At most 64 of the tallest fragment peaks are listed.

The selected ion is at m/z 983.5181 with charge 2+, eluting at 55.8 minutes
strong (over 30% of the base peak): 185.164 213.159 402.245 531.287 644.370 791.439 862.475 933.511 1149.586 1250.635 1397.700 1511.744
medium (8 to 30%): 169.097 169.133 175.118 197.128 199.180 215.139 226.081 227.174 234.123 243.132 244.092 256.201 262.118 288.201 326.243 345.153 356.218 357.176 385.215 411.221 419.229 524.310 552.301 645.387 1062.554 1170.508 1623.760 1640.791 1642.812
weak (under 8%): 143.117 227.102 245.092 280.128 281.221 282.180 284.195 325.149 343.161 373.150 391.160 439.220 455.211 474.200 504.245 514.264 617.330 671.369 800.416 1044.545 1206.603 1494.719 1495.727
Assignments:
- y1, 175.118
- y2, 288.201
- y3, 402.245
- y4, 531.287
- y5, 644.370
- y6, 791.439
- y7, 862.475
- y8, 933.511
- y9, 1062.554
- y10, 1149.586
- y11, 1250.635
- y12, 1397.700
- y13, 1511.744
- y14, 1640.791
- b2, 213.159
- b3, 326.243
- y3-17, 385.215
- y4-17, 514.264
- y9-18, 1044.545
- y13-17, 1494.719
- y14-17, 1623.760
- b5-17, 552.301
- b7-17, 800.416
- a2, 185.164
- int(LL-28), 199.180
- int(LE-28), 215.139
- int(EN-18), 226.081
- int(LL), 227.174
- int(NF-28), 234.123
- int(LE), 243.132
- int(EN), 244.092
- int(NF), 262.118
- int(LLE), 356.218
- int(LEN), 357.176
- int(ENF-18), 373.150
- int(ENF), 391.160
- int(LENF), 504.245
- y13-17 13C, 1495.727
Likeliest peptide: VLLENFTSEAAFIENLR (0.99)
Mods: none
Elemental formula: C89H140N22O28
Share of listed intensity explained: 82%
Bonds covered: 15 of 16

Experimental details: Sample details: genotype: wild type. Proteins were subjected to digestion with trypsin. These are HCD spectra.